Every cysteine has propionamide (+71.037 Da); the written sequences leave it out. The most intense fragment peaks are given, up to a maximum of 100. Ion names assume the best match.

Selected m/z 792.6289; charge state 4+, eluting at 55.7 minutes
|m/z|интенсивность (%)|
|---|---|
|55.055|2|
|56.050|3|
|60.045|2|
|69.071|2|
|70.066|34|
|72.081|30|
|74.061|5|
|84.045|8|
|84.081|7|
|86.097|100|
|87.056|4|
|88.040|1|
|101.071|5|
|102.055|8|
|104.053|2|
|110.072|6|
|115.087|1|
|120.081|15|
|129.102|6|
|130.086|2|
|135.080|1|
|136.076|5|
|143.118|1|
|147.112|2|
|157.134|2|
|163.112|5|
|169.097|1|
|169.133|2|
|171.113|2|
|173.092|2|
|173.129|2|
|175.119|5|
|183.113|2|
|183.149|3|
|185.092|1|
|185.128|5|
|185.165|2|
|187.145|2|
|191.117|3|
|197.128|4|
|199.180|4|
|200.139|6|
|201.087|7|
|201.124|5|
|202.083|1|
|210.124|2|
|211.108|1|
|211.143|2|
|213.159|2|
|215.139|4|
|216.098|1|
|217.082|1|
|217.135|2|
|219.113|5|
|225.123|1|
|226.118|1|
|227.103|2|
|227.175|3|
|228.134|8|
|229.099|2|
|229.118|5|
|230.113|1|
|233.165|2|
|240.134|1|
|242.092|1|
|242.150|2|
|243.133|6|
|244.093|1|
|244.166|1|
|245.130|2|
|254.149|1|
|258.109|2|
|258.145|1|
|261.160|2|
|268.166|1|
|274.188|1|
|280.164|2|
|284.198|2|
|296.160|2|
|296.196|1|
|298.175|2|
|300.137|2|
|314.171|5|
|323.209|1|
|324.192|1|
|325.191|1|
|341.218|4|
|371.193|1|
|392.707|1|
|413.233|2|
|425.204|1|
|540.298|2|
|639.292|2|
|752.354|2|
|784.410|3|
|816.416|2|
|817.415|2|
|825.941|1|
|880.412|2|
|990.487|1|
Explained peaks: 60.045 (S immonium) | 70.066 (P immonium) | 72.081 (V immonium) | 74.061 (T immonium) | 84.045 (E-H2O immonium) | 86.097 (L/I immonium) | 87.056 (N immonium) | 88.040 (D immonium) | 101.071 (Q immonium) | 102.055 (E immonium) | 104.053 (M immonium) | 120.081 (F immonium) | 157.134 (internal AL-CO) | 173.129 (internal LS-CO) | 175.119 (y1+) | 183.113 (internal LS-H2O) | 183.149 (internal IP-CO) | 185.128 (internal AL) | 185.165 (internal VI-CO) | 191.117 (a2+) | 201.124 (internal LS) | 202.083 (internal NS) | 211.108 (internal EV-H2O) | 211.143 (internal IP) | 213.159 (internal VI) | 215.139 (internal LE-CO) | 216.098 (internal EN-CO) | 217.082 (internal SE) | 219.113 (b2+) | 225.123 (internal LE-H2O) | 229.099 (internal PM) | 229.118 (internal EV) | 230.113 (internal QT) | 242.150 (internal IQ) | 243.133 (internal LE) | 244.093 (internal EN) | 258.109 (internal ADA) | 274.188 (y2+) | 296.160 (internal ALE-H2O) | 300.137 (internal PMA) | 314.171 (internal ALE) | 371.193 (internal ADAL) | 752.354 (y6+) | 816.416 (y7-CH4SO+) | 817.415 (b8+) | 880.412 (y7+)
Peptide call: AFADALEVIPMALSENSGM(+15.99)NPIQTM(+15.99)TEVR 0.35; AFADALEVIPM(+15.99)ALSENSGMNPIQTM(+15.99)TEVR 0.20; something unlisted 0.45
Measured neutral mass: 3166.486 Da

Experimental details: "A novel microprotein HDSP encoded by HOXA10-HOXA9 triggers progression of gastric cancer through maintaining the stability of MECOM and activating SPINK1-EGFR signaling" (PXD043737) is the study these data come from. The sample is from Homo sapiens. The protein sample was treated with trypsin for digestion. Instrument: Q Exactive HF (fragmentation by HCD).